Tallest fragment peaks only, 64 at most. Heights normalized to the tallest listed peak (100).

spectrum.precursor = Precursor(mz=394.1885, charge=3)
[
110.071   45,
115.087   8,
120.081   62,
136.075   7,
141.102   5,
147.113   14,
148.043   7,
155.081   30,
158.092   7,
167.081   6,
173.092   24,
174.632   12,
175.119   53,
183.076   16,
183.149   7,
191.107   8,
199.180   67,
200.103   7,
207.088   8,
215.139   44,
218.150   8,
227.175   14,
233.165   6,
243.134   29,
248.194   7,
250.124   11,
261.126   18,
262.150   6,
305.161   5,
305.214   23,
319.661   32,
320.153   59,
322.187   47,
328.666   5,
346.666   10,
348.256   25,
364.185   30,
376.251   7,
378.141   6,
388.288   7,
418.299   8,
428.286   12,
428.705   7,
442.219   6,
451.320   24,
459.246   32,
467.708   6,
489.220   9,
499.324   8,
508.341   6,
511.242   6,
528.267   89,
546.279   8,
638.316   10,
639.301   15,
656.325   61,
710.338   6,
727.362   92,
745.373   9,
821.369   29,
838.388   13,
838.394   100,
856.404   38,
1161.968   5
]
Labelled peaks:
175.12,y_1
376.25,b_1
638.32,b_3
158.09,y_1-17
348.26,a_1
110.07,imm. H
305.21,intact tag
Ranked matches: {"[TMTpro]-AM[Oxidation]DAC[Carbamidomethyl]HR": "85%"}
Elemental formula: C40[13C]7H78N14[15N]2O15S2 | Theoretical neutral mass: 1179.5450 Da | Precursor mass error: -1.1 ppm | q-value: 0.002 | Measured neutral mass: 1179.544 Da

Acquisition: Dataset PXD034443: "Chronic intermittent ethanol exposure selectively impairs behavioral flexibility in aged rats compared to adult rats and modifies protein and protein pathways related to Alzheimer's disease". Sample organism: Rattus norvegicus. The sample: material: hippocampus; time: young adult (8 weeks old at start); extract: phosphopeptide enrichment; tmt mix: ethanol gavage and water gavage rats; fraction: 10. Digestion enzyme: trypsin. Note that the instrument was Q Exactive HF.